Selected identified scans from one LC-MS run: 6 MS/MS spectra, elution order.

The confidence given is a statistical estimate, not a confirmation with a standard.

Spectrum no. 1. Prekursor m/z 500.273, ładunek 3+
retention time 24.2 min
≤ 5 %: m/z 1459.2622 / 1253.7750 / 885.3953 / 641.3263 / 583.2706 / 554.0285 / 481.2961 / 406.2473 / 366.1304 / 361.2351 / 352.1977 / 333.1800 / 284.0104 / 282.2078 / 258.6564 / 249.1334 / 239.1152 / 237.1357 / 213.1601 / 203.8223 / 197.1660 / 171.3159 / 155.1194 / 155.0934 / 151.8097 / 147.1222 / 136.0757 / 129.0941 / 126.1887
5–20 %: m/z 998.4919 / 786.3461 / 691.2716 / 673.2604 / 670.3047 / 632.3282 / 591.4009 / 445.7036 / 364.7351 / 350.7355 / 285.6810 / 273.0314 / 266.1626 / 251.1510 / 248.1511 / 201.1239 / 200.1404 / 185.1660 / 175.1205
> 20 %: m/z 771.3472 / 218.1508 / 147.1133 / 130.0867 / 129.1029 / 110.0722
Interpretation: HKLVLHTSSYDAK, 99%
Protein match: Protein-arginine deiminase type-3 (PADI3, Q9ULW8)
Peaks accounted for:
110.0722: H immonium
129.1029: y1-18
218.1508: y2
147.1133: y1
771.3472: y7
130.0867: y1-17
670.3047: y6
364.7351: b6^2
200.1404: y2-18
248.1511: b2-18
266.1626: b2
251.1510: int(LH)
591.4009: b5
201.1239: y2-17
445.7036: y8-18^2
632.3282: b11-18^2
185.1660: int(LV-28)
361.2351: b3-18
583.2706: y5
641.3263: b11^2
136.0757: Y immonium
333.1800: y3
213.1601: int(LV)
352.1977: int(LHT)
366.1304: int(SYD)
406.2473: b7-18^2
249.1334: b2-17
239.1152: int(HT)

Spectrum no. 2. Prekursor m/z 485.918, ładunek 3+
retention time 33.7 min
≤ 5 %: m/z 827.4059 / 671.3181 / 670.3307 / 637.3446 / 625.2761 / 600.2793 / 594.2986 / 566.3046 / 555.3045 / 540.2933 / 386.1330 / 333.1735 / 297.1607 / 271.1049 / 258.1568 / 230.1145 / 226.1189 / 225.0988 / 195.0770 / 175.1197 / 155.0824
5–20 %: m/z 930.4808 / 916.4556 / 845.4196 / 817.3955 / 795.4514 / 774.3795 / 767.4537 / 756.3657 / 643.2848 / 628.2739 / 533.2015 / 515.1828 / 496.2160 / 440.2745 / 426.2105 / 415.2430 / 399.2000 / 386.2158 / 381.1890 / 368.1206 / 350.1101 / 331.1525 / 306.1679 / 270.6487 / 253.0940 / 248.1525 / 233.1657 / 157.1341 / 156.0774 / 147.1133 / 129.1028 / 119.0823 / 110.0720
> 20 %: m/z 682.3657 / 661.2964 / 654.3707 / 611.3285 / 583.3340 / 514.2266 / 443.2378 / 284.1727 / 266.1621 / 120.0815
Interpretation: RTQGPAALFDDHK, 99%
Protein match: Protein-arginine deiminase type-3 (PADI3, Q9ULW8)
Peaks accounted for:
443.2378: b4
682.3657: b7
611.3285: b6
654.3707: a7
661.2964: y5
284.1727: y2
583.3340: a6
266.1621: y2-18
120.0815: F immonium
514.2266: y4
110.0720: H immonium
643.2848: y5-18
774.3795: y6
399.2000: y3
795.4514: b8
415.2430: a4
253.0940: int(DH)
767.4537: a8
845.4196: y7
270.6487: b5^2
496.2160: y4-18
368.1206: int(DDH)
129.1028: y1-18
386.2158: b3
306.1679: b6^2
381.1890: y3-18
426.2105: b4-17
331.1525: y5^2
916.4556: y8
756.3657: y6-18
147.1133: y1
258.1568: b2
297.1607: b6-18^2
333.1735: b7-17^2
225.0988: int(DH-28)
230.1145: int(TQ)
827.4059: y7-18
226.1189: int(GPA)
594.2986: b6-17
155.0824: int(GP)
540.2933: b5

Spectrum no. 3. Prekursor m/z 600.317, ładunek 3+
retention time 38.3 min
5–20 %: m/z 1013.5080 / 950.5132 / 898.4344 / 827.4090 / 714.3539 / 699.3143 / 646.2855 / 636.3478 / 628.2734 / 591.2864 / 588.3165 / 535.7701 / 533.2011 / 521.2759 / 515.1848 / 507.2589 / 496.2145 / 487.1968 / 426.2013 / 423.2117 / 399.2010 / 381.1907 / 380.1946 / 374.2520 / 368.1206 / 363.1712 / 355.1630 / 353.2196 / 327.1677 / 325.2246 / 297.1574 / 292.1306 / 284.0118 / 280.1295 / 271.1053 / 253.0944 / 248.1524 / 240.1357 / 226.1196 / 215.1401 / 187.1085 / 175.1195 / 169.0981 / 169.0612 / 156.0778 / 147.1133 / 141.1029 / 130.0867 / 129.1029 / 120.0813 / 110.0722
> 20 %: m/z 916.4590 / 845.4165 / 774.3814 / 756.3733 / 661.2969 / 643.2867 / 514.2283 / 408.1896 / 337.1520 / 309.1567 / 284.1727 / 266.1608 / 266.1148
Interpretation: MVLRTQGPAALFDDHK, 99%
Protein match: Protein-arginine deiminase type-3 (PADI3, Q9ULW8)
Peaks accounted for:
774.3814: y6
661.2969: y5
284.1727: y2
845.4165: y7
266.1608: y2-18
756.3733: y6-18
643.2867: y5-18
514.2283: y4
916.4590: y8
240.1357: int(PAA)
507.2589: y9^2
399.2010: y3
827.4090: y7-18
169.0981: int(PA)
226.1196: int(GPA)
591.2864: y11-17^2
110.0722: H immonium
381.1907: y3-18
129.1029: y1-18
253.0944: int(DH)
141.1029: int(PA-28)
297.1574: int(GPAA)
147.1133: y1
535.7701: y10^2
120.0813: F immonium
1013.5080: y9
130.0867: y1-17
423.2117: y7^2
496.2145: y4-18
353.2196: int(PAAL)
368.1206: int(DDH)

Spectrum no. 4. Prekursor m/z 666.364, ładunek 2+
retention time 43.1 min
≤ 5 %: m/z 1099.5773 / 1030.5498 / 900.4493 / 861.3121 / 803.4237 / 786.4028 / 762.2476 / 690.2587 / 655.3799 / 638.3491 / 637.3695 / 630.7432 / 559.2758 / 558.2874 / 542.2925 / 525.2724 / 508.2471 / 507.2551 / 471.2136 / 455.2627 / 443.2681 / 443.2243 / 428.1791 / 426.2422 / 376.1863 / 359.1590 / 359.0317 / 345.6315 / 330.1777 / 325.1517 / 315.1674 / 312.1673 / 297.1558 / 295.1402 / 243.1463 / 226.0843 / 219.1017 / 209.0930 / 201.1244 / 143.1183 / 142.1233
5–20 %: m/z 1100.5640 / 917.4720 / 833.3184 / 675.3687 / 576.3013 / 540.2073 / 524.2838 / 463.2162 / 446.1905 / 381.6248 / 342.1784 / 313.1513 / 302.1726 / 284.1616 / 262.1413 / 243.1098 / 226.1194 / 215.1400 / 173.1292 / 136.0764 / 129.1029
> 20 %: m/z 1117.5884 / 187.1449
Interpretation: TISINQVLSNKD, 99%
Protein match: Protein-arginine deiminase type-3 (PADI3, Q9ULW8)
Peaks accounted for:
187.1449: a2
1117.5884: y10
215.1400: b2
463.2162: y4
576.3013: y5
284.1616: b3-18
917.4720: y8
173.1292: int(IS-28)
243.1098: int(NQ)
262.1413: y2
302.1726: b3
342.1784: int(NQV)
675.3687: y6
1100.5640: y10-17
446.1905: y4-17
201.1244: int(IS)
376.1863: y3
900.4493: y8-17
243.1463: int(NK)
1030.5498: y9
559.2758: y5-17
315.1674: int(SIN)
786.4028: y7-17
455.2627: int(INQV)
330.1777: int(SNK)
297.1558: int(SIN-18)
803.4237: y7
443.2243: int(SINQ)
558.2874: y5-18
359.1590: y3-17
1099.5773: y10-18
312.1673: int(SNK-18)

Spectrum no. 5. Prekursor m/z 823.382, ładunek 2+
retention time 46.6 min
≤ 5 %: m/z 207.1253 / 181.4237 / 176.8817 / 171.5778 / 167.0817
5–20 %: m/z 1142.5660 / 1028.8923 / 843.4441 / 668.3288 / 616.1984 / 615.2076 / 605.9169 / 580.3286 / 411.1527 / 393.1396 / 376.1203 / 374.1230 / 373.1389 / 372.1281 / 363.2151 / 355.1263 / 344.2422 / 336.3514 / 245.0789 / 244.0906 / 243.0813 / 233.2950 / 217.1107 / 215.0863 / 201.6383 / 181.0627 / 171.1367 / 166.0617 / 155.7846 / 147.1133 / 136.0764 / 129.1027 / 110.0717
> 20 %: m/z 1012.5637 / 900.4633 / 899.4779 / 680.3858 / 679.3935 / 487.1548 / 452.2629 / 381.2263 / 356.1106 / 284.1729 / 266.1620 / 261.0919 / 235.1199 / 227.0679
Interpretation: Q[Deamidated]DEMELGYVQAPHK, 98%
Protein match: Protein-arginine deiminase type-3 (PADI3, Q9ULW8)
Peaks accounted for:
381.2263: y3
235.1199: int(PH)
899.4779: y8
356.1106: b3-18
261.0919: int(EM)
284.1729: y2
227.0679: b2-18
266.1620: y2-18
1012.5637: y9
487.1548: b4-18
452.2629: y4
679.3935: y6
363.2151: y3-18
245.0789: b2
374.1230: b3
580.3286: y5
110.0717: H immonium
616.1984: b5-18
147.1133: y1
376.1203: int(DEM)
243.0813: int(EM-18)
129.1027: y1-18
136.0764: Y immonium
207.1253: int(PH-28)

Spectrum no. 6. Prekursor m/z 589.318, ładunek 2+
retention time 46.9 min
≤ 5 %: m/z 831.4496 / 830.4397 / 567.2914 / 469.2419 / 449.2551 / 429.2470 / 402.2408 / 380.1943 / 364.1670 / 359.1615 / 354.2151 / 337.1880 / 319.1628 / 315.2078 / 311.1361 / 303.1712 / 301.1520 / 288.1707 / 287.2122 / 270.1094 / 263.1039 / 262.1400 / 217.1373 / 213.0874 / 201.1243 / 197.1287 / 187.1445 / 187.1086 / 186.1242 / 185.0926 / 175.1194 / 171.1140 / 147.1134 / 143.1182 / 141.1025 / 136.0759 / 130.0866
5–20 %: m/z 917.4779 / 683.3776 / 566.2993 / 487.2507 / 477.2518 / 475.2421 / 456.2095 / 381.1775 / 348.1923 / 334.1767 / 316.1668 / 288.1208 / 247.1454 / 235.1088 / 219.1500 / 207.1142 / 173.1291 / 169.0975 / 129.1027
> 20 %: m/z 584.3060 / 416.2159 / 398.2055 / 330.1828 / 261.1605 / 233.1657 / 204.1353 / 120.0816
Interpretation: FLSFVPAPDGK, 99%
Protein match: Protein-arginine deiminase type-3 (PADI3, Q9ULW8)
Peaks accounted for:
584.3060: y6
120.0816: F immonium
416.2159: y4
233.1657: a2
204.1353: y2
261.1605: b2
330.1828: b3-18
398.2055: y4-18
235.1088: int(SF)
917.4779: y9
207.1142: int(SF-28)
381.1775: int(PAPD)
683.3776: y7
129.1027: y1-18
316.1668: int(SFV-18)
348.1923: b3
334.1767: int(SFV)
487.2507: y5
173.1291: int(LS-28)
566.2993: y6-18
169.0975: int(PA)
477.2518: b4-18
247.1454: int(FV)
219.1500: int(FV-28)
270.1094: int(PDG)
186.1242: y2-18
213.0874: int(PD)
319.1628: y3
141.1025: int(PA-28)
201.1243: int(LS)
187.1086: y2-17
147.1134: y1
130.0866: y1-17
185.0926: int(PD-28)
197.1287: int(VP)
830.4397: y8
469.2419: y5-18
301.1520: y3-18

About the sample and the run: The sample was obtained from Homo sapiens. Acquired with HCD fragmentation.